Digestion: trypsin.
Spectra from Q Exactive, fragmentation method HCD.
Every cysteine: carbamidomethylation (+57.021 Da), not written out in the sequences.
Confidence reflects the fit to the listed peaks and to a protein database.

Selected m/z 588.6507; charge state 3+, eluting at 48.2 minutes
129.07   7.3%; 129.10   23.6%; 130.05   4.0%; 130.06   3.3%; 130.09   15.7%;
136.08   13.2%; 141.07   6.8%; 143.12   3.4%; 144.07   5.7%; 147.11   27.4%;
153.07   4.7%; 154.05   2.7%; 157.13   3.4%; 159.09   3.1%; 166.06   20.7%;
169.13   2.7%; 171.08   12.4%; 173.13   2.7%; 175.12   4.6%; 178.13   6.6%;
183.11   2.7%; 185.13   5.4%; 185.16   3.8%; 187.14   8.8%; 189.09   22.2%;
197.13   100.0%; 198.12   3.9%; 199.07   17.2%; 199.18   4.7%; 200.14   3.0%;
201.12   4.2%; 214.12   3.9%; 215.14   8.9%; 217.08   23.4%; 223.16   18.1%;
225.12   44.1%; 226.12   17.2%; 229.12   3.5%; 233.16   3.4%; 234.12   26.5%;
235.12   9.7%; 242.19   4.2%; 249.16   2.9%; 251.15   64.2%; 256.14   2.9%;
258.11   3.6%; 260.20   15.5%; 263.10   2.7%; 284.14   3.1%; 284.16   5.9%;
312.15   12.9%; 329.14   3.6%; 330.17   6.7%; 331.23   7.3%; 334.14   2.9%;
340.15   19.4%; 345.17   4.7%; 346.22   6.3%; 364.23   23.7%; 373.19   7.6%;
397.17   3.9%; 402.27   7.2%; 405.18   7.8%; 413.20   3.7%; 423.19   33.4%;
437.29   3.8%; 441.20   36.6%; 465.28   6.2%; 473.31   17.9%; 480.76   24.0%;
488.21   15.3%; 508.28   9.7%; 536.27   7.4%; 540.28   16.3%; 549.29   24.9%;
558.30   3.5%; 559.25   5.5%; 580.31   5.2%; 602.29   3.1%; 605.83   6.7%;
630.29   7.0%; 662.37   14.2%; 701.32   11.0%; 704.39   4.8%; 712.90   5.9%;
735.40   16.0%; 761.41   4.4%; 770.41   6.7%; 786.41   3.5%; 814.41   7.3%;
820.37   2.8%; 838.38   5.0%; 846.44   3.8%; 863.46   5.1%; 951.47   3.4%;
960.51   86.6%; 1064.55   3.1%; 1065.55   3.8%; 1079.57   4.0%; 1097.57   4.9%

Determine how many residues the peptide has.
16 residues long.

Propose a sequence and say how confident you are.
[Gln->pyro-Glu]-QLDTLLHPQFDAAALK (99%)

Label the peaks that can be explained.
m/z 129.10: y1-H2O
m/z 130.09: y1-NH3
m/z 147.11: y1
m/z 157.13: internal AL-CO
m/z 185.13: internal AL
m/z 187.14: internal TL-CO
m/z 189.09: internal DT-CO
m/z 197.13: a2
m/z 198.12: internal PQ-CO
m/z 199.07: internal DT-H2O
m/z 201.12: internal LD-CO
m/z 214.12: internal AAA
m/z 215.14: internal TL
m/z 217.08: internal DT
m/z 223.16: internal LH-CO
m/z 225.12: b2
m/z 226.12: internal PQ
m/z 229.12: internal LD
m/z 235.12: internal HP
m/z 242.19: y2-H2O
m/z 251.15: internal LH
m/z 258.11: internal DAA
m/z 260.20: y2
m/z 263.10: internal FD
m/z 312.15: a3
m/z 329.14: internal DAAA
m/z 330.17: internal LDT
m/z 331.23: y3
m/z 334.14: internal FDA
m/z 340.15: b3
m/z 364.23: internal LLH
m/z 373.19: internal PQF
m/z 402.27: y4
m/z 405.18: internal FDAA
m/z 413.20: a4
m/z 423.19: b4-H2O
m/z 441.20: b4
m/z 465.28: internal TLLH
m/z 473.31: y5
m/z 480.76: y9^2
m/z 488.21: internal PQFD
m/z 536.27: b5-H2O
m/z 540.28: y10-H2O^2
m/z 549.29: y10^2
m/z 559.25: internal PQFDA
m/z 605.83: y11^2
m/z 630.29: internal PQFDAA
m/z 662.37: y12^2
m/z 704.39: y13-NH3^2
m/z 712.90: y13^2
m/z 735.40: y7
m/z 761.41: y14-H2O^2
m/z 770.41: y14^2
m/z 786.41: b7-H2O
m/z 846.44: y8-NH3
m/z 863.46: y8
m/z 960.51: y9
m/z 1097.57: y10

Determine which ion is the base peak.
You are looking at a2 at m/z 197.13, which corresponds to the first 2 residues (QL), charge 1+, minus CO.

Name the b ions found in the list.
b2, b3 and b4.